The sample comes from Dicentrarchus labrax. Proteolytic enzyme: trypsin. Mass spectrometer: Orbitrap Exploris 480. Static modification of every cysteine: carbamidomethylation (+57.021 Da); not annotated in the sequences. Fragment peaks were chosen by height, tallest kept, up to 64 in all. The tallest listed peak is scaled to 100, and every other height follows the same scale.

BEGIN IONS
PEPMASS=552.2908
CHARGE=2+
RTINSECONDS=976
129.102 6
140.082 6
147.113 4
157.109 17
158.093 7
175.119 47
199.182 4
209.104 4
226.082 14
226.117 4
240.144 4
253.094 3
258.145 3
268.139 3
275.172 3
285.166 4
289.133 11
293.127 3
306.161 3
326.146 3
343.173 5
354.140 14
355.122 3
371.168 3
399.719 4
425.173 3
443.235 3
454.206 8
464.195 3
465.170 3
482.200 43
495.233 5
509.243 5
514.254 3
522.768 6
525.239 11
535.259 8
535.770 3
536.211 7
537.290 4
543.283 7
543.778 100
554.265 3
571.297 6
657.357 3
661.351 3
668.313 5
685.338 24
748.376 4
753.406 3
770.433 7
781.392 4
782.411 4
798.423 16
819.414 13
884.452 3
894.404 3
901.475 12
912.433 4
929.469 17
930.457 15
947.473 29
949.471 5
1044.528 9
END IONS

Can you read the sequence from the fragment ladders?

From precursor m/z 552.2908 and charge 2+, the neutral mass comes to 1102.567 Da.

y ladder (C-terminus first), start = water + proton (19.018):
y1 175.119: +156.101 = R
y2 306.161: +131.042 = M
y? 661.351: +355.190 = a gap of unknown composition
y? 748.376: +87.025 = S
y? 819.414: +71.038 = A
y? 947.473: +128.059 = Q
MH+ - last y ion: 156.10 = R

b-ion ladder, read starting at the N-terminus, from a single proton (1.007):
b2 285.166: +284.159 = possibly Q + R (order not shown)
b4 443.235: +158.069 = possibly A + S, or G + T (order not shown)
b5 571.297: +128.062 = Q
b6 685.338: +114.041 = N
b7 798.423: +113.085 = L/I
b8 929.469: +131.046 = M
Last b ion to whole peptide (MH+, less water): 156.09 = R

The peptide that matches is RQASQNLMR, with a calculated mass of 1102.567 Da. The steps do not tell L from I, so the letters chosen there are not shown by the ladders.

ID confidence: 99%
Annotated peaks: 175.119 is y1; 306.161 is y2; 661.351 is y5; 748.376 is y6; 819.414 is y7; 947.473 is y8; 285.166 is b2; 443.235 is b4; 571.297 is b5; 685.338 is b6; 343.173 is b6²⁺; 798.423 is b7; 399.719 is b7²⁺; 929.469 is b8; 157.109 is y1-H2O; 158.093 is y1-NH3; 289.133 is y2-NH3; 930.457 is y8-NH3; 268.139 is b2-NH3; 554.265 is b5-NH3; 668.313 is b6-NH3; 781.392 is b7-NH3; 912.433 is b8-NH3; 543.283 is prec-H2O²⁺; 543.778 is prec-NH3²⁺